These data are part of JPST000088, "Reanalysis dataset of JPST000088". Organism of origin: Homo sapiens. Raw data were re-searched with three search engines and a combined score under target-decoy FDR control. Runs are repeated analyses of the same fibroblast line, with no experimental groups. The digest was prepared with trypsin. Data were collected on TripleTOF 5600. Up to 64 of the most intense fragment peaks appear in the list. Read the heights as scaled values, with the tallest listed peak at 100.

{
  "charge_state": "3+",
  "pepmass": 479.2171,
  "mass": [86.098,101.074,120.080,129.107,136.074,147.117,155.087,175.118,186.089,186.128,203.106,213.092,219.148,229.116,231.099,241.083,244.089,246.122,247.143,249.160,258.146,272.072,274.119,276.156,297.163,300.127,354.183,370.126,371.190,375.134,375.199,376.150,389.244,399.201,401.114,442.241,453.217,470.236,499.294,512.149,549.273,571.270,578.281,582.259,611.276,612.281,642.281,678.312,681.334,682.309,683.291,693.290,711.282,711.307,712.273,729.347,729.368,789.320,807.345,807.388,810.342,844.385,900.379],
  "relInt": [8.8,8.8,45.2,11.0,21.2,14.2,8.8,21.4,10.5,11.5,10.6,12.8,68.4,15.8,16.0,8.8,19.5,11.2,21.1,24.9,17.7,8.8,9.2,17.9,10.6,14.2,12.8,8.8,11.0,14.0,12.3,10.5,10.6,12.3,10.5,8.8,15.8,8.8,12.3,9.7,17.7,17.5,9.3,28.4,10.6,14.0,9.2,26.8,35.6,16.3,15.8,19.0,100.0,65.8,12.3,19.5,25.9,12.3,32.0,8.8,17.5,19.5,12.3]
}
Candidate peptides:
1. GQNVTEEEC(cam)LEK: 99%
Chemical formula: C57H94N16O25S
Precursor error: -0.1 ppm
Explained intensity: 16%
Source protein: Glycolipid transfer protein (GLTP, Q9NZD2)
Residues: 168-179
Organism: Homo sapiens
Neutral mass: 1434.629 Da
Residues whose order the peaks leave open: G1-Q2, T5-E6, E11-K12
Fragment assignments: 276.156 = y2 | 389.244 = y3 | 549.273 = y4 | 678.312 = y5 | 807.345 = y6 | 186.089 = b2 | 300.127 = b3 | 399.201 = b4 | 258.146 = y2-H2O | 611.276 = b6-H2O | 86.098 = immonium L/I